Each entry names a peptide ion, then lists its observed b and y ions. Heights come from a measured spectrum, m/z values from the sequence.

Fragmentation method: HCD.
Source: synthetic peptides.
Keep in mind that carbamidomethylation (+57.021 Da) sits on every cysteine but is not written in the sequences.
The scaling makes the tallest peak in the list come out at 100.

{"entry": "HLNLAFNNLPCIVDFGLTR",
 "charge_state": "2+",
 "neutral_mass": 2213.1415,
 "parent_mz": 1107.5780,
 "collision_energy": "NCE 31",
 "mzs": [175.1190, 251.1503, 365.1932, 446.2722, 478.2773, 549.3143, 593.3406, 696.3828, 708.3675, 807.4359, 810.4257, 924.4686, 925.4851, 1020.5222, 1037.5527, 1177.6034, 1290.6875, 1404.7303, 1518.7733, 1621.8156, 1665.8418, 1736.8789, 1849.9629, 1964.0059],
 "intensities": [21, 66, 24, 13, 24, 29, 72, 14, 17, 9, 11, 17, 9, 11, 27, 100, 17, 14, 24, 7, 25, 20, 9, 16],
 "annotation": ["y1", "b2", "b3", "y4", "b4", "b5", "y5", "b6", "y6", "y7", "b7", "b8", "y16^2+", "b18^2+", "b9", "y10", "y11", "y12", "y13", "b14", "y14", "y15", "y16", "y17"]}

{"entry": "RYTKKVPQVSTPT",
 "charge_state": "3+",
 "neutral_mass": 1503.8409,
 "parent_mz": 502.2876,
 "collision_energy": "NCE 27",
 "mzs": [120.0655, 217.1183, 318.1660, 339.2083, 388.7425, 501.2982, 549.3143, 550.8324, 594.3484, 644.8723, 677.4093, 776.4777],
 "intensities": [3, 68, 3, 3, 10, 4, 2, 11, 8, 100, 1, 5],
 "annotation": ["y1", "y2", "y3", "b5^2+", "b6^2+", "b8^2+", "b4", "b9^2+", "b10^2+", "b11^2+", "b5", "b6"]}

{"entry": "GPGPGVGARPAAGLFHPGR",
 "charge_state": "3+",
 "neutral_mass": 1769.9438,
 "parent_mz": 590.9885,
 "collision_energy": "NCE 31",
 "mzs": [155.0815, 175.1190, 212.1030, 233.6297, 307.1639, 309.1557, 329.1932, 366.1772, 465.2456, 466.2521, 511.7802, 579.8226, 589.8307, 613.3205, 625.3492, 653.8600, 703.3942, 721.8862, 731.9049, 780.4313, 783.4260, 808.9421, 854.4631, 1022.5530, 1305.7062],
 "intensities": [15, 3, 8, 2, 2, 2, 10, 3, 3, 6, 1, 1, 2, 5, 4, 60, 16, 1, 33, 39, 2, 100, 1, 5, 1],
 "annotation": ["b2", "y1", "b3", "y4^2+", "y5^2+", "b4", "y3", "b5", "b6", "y4", "y10^2+", "b14^2+", "y11^2+", "y5", "y12^2+", "y13^2+", "y14^2+", "b16^2+", "y15^2+", "y16^2+", "y7", "y17^2+", "y8", "y10", "b15"]}

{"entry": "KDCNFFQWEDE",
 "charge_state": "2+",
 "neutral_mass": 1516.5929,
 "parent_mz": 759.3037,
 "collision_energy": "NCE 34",
 "mzs": [148.0604, 244.1292, 263.0874, 333.1392, 392.1300, 404.1598, 406.6734, 518.2028, 563.7424, 578.2093, 628.2637, 665.2712, 812.3396, 940.3982, 1126.4774, 1255.5200, 1370.5470],
 "intensities": [68, 9, 100, 3, 8, 9, 3, 16, 4, 12, 2, 41, 33, 54, 14, 5, 2],
 "annotation": ["y1", "b2", "y2", "b5^2+", "y3", "b3", "b6^2+", "b4", "b8^2+", "y4", "b9^2+", "b5", "b6", "b7", "b8", "b9", "b10"]}

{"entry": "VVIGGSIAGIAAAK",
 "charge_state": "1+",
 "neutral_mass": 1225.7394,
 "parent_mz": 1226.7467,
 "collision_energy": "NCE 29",
 "mzs": [218.1499, 289.1870, 360.2242, 426.2711, 473.3082, 513.3031, 530.3297, 601.3668, 626.3872, 697.4243, 714.4509, 754.4457, 801.4828, 858.5043, 867.5298, 915.5258, 938.5670, 1009.6041, 1028.6099, 1080.6411],
 "intensities": [5, 10, 47, 7, 26, 31, 100, 99, 21, 33, 24, 94, 14, 20, 64, 58, 51, 36, 58, 33],
 "annotation": ["y2", "y3", "y4", "b5", "y5", "b6", "y6", "y7", "b7", "b8", "y8", "b9", "y9", "y10", "b10", "y11", "b11", "b12", "y12", "b13"]}

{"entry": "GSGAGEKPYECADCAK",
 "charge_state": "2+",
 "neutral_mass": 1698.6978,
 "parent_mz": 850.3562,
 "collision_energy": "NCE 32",
 "mzs": [147.1128, 202.0822, 218.1499, 273.1194, 330.1408, 378.1806, 459.1834, 493.2075, 557.2206, 564.2446, 587.2784, 621.2681, 661.7695, 714.3001, 724.2753, 749.8187, 778.3294, 821.8455, 847.3945, 853.3179, 976.4371, 1016.3812, 1113.4340, 1136.4677, 1207.5048, 1241.5289, 1322.5317, 1370.5715, 1427.5930, 1553.5995],
 "intensities": [8, 5, 8, 4, 2, 18, 10, 9, 3, 6, 6, 9, 1, 6, 12, 3, 7, 4, 3, 8, 5, 7, 100, 3, 3, 13, 10, 1, 6, 3],
 "annotation": ["y1", "b3", "y2", "b4", "b5", "y3", "b6", "y4", "y9^2+", "y5", "b7", "y10^2+", "b13^2+", "y12^2+", "y6", "y13^2+", "y14^2+", "y15^2+", "b9", "y7", "b10", "y8", "y9", "b11", "b12", "y10", "b13", "y11", "y12", "b15"]}

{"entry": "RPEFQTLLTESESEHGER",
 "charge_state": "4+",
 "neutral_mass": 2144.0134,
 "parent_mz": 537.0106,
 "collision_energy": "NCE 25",
 "mzs": [175.1190, 254.1611, 265.6397, 329.6690, 357.6619, 361.1830, 380.1928, 383.2037, 387.4987, 422.1832, 425.1934, 436.7349, 465.6992, 493.2769, 498.2419, 530.2205, 530.2722, 543.8007, 580.7444, 637.2864, 658.3307, 693.8284, 714.3165, 744.3522, 759.3784, 843.3591, 872.4625, 930.3912, 985.5466, 1059.4337, 1160.4814],
 "intensities": [3, 2, 1, 5, 2, 4, 18, 3, 4, 2, 4, 7, 16, 9, 4, 23, 7, 4, 95, 100, 12, 12, 5, 13, 34, 4, 22, 9, 3, 4, 2],
 "annotation": ["y1", "b2", "b4^2+", "b5^2+", "y6^2+", "y3", "b6^2+", "b3", "y10^3+", "y7^2+", "y11^3+", "b7^2+", "y8^2+", "b8^2+", "y4", "y9^2+", "b4", "b9^2+", "y10^2+", "y11^2+", "b5", "y12^2+", "y6", "y13^2+", "b6", "y7", "b7", "y8", "b8", "y9", "y10"]}

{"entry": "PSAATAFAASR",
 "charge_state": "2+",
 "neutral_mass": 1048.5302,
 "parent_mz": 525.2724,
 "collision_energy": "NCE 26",
 "mzs": [175.1190, 185.0921, 256.1292, 262.1510, 327.1663, 333.1881, 362.1928, 397.7114, 404.2252, 428.2140, 476.7460, 499.2511, 551.2936, 622.3307, 646.3195, 717.3566, 723.3784, 788.3937, 794.4155, 865.4526, 952.4847],
 "intensities": [7, 100, 77, 9, 87, 17, 2, 2, 29, 23, 2, 17, 57, 51, 4, 2, 67, 1, 38, 59, 55],
 "annotation": ["y1", "b2", "b3", "y2", "b4", "y3", "y7^2+", "y8^2+", "y4", "b5", "y10^2+", "b6", "y5", "y6", "b7", "b8", "y7", "b9", "y8", "y9", "y10"]}

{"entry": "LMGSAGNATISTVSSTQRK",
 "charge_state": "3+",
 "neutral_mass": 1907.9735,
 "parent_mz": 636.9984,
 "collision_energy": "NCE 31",
 "mzs": [147.1128, 245.1318, 302.1533, 303.2139, 389.1853, 403.2299, 431.2725, 497.2698, 532.3202, 553.8118, 604.3357, 619.3522, 639.8542, 696.8757, 706.3842, 725.3864, 760.9050, 804.4210, 805.4526, 832.9318, 898.4520, 906.5003, 993.5323, 1106.6165, 1207.6641, 1278.7012],
 "intensities": [9, 19, 4, 2, 2, 1, 2, 3, 4, 3, 8, 6, 7, 6, 23, 25, 20, 13, 11, 100, 22, 10, 40, 16, 16, 5],
 "annotation": ["y1", "b2", "b3", "y2", "b4", "y7^2+", "y3", "y9^2+", "y4", "y10^2+", "y11^2+", "y5", "y12^2+", "y13^2+", "y6", "y14^2+", "y15^2+", "y16^2+", "y7", "y17^2+", "y18^2+", "y8", "y9", "y10", "y11", "y12"]}

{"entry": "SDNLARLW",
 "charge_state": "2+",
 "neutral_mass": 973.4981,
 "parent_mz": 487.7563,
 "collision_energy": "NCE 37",
 "mzs": [203.0663, 205.0972, 317.1092, 318.1812, 430.1932, 474.2823, 545.3195, 657.3315, 658.4035, 770.4155, 772.4464, 887.4734],
 "intensities": [35, 15, 18, 11, 2, 26, 100, 11, 33, 1, 38, 4],
 "annotation": ["b2", "y1", "b3", "y2", "b4", "y3", "y4", "b6", "y5", "b7", "y6", "y7"]}

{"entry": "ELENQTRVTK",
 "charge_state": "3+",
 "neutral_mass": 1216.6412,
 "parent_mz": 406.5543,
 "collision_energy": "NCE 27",
 "mzs": [147.1128, 243.1339, 248.1605, 252.1686, 302.6925, 347.2289, 366.7218, 423.7432, 488.2645, 503.3300, 544.8066, 604.3777, 732.4363, 846.4792],
 "intensities": [15, 4, 11, 5, 22, 3, 22, 84, 100, 5, 9, 17, 9, 2],
 "annotation": ["y1", "b2", "y2", "y4^2+", "y5^2+", "y3", "y6^2+", "y7^2+", "y8^2+", "y4", "y9^2+", "y5", "y6", "y7"]}

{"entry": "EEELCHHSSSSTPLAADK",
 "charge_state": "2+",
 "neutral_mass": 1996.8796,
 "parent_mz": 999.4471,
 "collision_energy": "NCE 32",
 "mzs": [147.1128, 259.0925, 262.1397, 333.1768, 388.1351, 404.2140, 501.2191, 517.2980, 600.7964, 614.3508, 661.2498, 669.3259, 692.7753, 715.3985, 749.3412, 797.8438, 798.3087, 805.8832, 833.3623, 868.8809, 870.4045, 926.3943, 934.9258, 935.3676, 976.4946, 1022.3996, 1063.5266, 1109.4316, 1196.4636, 1200.5854, 1283.4957, 1337.6444, 1384.5433, 1497.6750, 1594.6802, 1665.7173],
 "intensities": [27, 14, 55, 64, 18, 59, 5, 9, 14, 100, 9, 18, 9, 14, 18, 23, 41, 23, 32, 18, 23, 18, 5, 32, 23, 18, 59, 5, 9, 59, 5, 27, 18, 9, 14, 14],
 "annotation": ["y1", "b2", "y2", "y3", "b3", "y4", "b4", "y5", "y12^2+", "y6", "b5", "y13^2+", "b12^2+", "y7", "y14^2+", "b14^2+", "b6", "y15^2+", "b15^2+", "b16^2+", "y16^2+", "b17^2+", "y17^2+", "b7", "y10", "b8", "y11", "b9", "b10", "y12", "b11", "y13", "b12", "y14", "b14", "b15"]}

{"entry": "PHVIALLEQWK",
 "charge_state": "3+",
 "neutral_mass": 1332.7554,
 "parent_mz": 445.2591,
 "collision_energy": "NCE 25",
 "mzs": [147.1128, 224.1394, 235.1190, 259.6579, 295.6503, 316.2000, 333.1921, 334.1874, 352.1923, 372.7420, 408.7343, 447.2714, 461.2507, 518.3085, 590.2933, 631.3926, 703.3774, 744.4767, 816.4614, 887.4985],
 "intensities": [6, 2, 20, 4, 2, 4, 20, 16, 25, 1, 4, 19, 17, 100, 89, 82, 66, 6, 7, 3],
 "annotation": ["y1", "b4^2+", "b2", "b5^2+", "y4^2+", "b6^2+", "y2", "b3", "y5^2+", "b7^2+", "y6^2+", "b4", "y3", "b5", "y4", "b6", "y5", "b7", "y6", "y7"]}